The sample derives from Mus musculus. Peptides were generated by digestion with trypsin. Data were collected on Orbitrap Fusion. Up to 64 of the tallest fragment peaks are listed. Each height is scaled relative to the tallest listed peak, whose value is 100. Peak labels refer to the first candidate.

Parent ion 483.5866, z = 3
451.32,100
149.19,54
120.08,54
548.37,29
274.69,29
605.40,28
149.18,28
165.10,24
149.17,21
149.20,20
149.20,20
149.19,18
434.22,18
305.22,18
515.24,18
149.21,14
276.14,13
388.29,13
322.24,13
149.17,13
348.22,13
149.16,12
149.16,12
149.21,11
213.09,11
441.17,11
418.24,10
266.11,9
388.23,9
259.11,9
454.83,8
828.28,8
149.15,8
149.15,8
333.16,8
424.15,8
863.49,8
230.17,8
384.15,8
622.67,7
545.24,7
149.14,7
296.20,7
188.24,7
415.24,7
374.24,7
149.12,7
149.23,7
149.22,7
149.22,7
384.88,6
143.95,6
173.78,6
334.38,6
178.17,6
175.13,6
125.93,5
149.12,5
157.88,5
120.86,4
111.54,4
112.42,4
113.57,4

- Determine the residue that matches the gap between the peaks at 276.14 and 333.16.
  A residue mass of 57.02, that of glycine (G), matches the observed gap of 57.02.

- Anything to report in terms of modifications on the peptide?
  Yes: a TMTpro tag on K11.

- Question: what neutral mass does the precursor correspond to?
  The calculation (m/z − 1.00728) × 3 returns 1447.738 Da.

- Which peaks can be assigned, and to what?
  451.32 y1; 548.37 y2; 274.69 y2^2+; 605.40 y3; 276.14 b2; 333.16 b3; 545.24 b5; 259.11 b2-NH3; 384.15 internal GPDN; 120.08 Imm-F; 305.22 intact tag

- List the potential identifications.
  FQGPDNGQGPK[TMTpro]
Conf.: confident, 99%

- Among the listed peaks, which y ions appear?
  y1, y2 and y3.

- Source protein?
  Thioredoxin-like protein 1 (Txnl1, Q8CDN6), residues 182 to 192.

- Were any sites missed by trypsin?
  It has none.